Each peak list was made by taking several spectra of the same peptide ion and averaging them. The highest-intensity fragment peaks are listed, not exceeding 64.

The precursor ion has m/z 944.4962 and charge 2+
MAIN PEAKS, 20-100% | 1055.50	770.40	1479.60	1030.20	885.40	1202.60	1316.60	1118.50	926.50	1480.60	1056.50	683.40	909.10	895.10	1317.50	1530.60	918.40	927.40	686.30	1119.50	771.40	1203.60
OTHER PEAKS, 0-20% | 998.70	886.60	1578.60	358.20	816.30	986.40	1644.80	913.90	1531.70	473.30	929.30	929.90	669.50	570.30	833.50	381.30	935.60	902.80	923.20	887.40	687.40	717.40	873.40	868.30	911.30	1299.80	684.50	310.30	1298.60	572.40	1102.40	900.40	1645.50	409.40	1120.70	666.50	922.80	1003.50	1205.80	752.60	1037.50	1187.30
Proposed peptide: VPLVYNFGLDSPLDNPK (99%)
Modified residues: none; Elemental formula: C88H134N20O26; Theoretical neutral mass: 1886.9778 Da; Source protein: mRNA cleavage and polyadenylation factor clp1 (clp1, Q10299); Residues: 187-203
Fragment assignments:
310.30,b3
358.20,y3
381.30,a4
473.30,y4
572.40,b5
683.40,y6
684.50,y6 13C
686.30,b6
687.40,b6 13C
770.40,y7
771.40,y7 13C
816.30,b7-NH3
833.50,b7
873.40,b8-NH3
885.40,y8
886.60,y8 13C
895.10,y16^2+
935.60,precursor-H2O^2+
986.40,b9-NH3
1003.50,b9
1037.50,y10-H2O
1055.50,y10
1056.50,y10 13C
1118.50,b10
1119.50,b10 13C
1202.60,y11
1203.60,y11 13C
1298.60,y12-H2O
1316.60,y12
1317.50,y12 13C
1479.60,y13
1480.60,y13 13C
1530.60,b14
1531.70,b14 13C
1578.60,y14
1644.80,b15

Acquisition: Taxonomy: Schizosaccharomyces pombe. Method used for fragmentation: CID. The fragment scans are low resolution (about ±0.5 m/z).